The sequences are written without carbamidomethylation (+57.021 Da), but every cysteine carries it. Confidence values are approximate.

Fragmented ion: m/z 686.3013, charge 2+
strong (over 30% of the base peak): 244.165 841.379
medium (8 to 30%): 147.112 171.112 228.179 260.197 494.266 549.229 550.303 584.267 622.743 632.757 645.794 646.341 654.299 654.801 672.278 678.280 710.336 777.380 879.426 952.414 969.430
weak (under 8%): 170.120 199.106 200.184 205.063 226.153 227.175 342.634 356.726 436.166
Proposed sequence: M[Oxidation]GPTQMTDSM[Oxidation]IK [firm]
PTMs: oxidation on M1 and oxidation on M10 | Chemical formula: C54H94N14O21S3 | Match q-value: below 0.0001 | Observed mass: 1370.588 Da | Order taken from the database: M1-G2, P3-T4, T7-D8, S9-M10
Ion assignments: 147.112 = y1+ +K; 260.197 = y2+ +I; 494.266 = y4+ +SM[Oxidation]; 710.336 = y6+ +TD; 841.379 = y7+ +M; 969.430 = y8+ +Q; 584.267 = y10++ +PT; 205.063 = b2+ +M[Oxidation]G; 646.341 = y6-CH4SO+; 777.380 = y7-CH4SO+; 952.414 = y8-NH3+; 654.299 = precursor-CH4SO++; 654.801 = precursor-CH4SO++ isotope

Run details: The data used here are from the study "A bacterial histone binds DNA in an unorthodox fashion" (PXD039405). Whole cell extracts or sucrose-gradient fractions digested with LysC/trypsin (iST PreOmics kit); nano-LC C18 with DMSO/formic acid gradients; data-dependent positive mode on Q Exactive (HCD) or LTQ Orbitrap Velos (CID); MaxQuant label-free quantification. Experimental condition: organism: Bdellovibrio bacteriovorus; material: cells; extract: whole cell extract; method: Q Exactive, HCD, 120 min gradient. Proteolysis: trypsin. How were the ions fragmented? By HCD.